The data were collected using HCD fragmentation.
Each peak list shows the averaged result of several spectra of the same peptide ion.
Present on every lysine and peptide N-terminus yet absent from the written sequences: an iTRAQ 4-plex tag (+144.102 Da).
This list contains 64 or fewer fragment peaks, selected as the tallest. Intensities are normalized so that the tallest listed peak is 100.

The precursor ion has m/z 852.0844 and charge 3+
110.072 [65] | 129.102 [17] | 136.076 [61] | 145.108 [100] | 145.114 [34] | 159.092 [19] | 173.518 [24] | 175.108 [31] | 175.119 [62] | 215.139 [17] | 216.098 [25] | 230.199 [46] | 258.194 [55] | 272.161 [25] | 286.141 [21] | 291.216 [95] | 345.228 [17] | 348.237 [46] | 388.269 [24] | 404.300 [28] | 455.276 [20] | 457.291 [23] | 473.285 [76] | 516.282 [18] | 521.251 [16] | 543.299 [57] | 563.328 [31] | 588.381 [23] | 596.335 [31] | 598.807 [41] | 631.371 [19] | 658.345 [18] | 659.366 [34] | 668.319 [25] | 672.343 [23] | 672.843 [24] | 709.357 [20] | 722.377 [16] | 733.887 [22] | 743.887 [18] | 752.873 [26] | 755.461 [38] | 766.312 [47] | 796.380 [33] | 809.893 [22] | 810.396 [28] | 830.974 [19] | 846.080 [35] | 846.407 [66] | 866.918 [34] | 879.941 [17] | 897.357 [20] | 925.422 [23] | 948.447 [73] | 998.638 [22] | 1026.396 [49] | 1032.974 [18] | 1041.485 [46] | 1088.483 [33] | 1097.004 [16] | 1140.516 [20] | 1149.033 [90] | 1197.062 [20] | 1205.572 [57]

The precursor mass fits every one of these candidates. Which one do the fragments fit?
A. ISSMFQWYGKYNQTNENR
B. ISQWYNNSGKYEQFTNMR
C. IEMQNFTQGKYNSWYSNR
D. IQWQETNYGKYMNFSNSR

B, which is ISQWYNNSGKYEQFTNMR.

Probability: 99%
Peak identities:
Imm-Y: 136.076
intact tag: 145.108
Imm-W: 159.092
y1+: 175.119
int. SQ: 216.098
a1+: 230.199
b1+: 258.194
b2+: 345.228
b3-H2O+: 455.276
b3+: 473.285
y4+: 521.251
a4+: 631.371
b4+: 659.366
y5+: 668.319
y10++: 709.357
b10++: 733.887
y11++: 752.873
y6+: 796.380
y12++: 809.893
y12++ isotope: 810.396
p-H2O+++: 846.080
p-NH3+++: 846.407
y13++: 866.918
b12++: 879.941
y7+: 925.422
y14++: 948.447
y15-NH3++: 1032.974
y15++: 1041.485
y8+: 1088.483
y16-NH3++: 1097.004
y17-NH3++: 1140.516
y17++: 1149.033